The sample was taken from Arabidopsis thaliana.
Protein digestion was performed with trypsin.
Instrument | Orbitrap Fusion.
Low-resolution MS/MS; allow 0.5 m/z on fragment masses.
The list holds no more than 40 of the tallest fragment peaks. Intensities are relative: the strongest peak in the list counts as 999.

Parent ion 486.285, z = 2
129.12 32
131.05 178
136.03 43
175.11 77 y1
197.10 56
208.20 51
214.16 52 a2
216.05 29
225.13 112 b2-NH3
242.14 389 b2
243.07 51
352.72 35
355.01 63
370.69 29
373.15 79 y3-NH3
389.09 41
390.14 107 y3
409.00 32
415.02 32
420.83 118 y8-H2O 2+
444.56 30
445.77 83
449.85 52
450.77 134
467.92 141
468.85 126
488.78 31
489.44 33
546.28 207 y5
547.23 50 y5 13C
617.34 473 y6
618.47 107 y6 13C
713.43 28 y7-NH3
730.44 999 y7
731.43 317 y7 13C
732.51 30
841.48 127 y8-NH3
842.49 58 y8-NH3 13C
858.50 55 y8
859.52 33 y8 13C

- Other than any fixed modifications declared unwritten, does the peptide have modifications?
  No, none to report.

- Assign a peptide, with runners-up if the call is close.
  - LQLAGVSQR - 99%

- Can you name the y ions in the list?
  y1, y3, y5, y6, y7 and y8.

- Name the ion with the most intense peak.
  m/z 730.44, ion y7, the last 7 residues (LAGVSQR), charge 1+.

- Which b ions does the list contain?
  b2.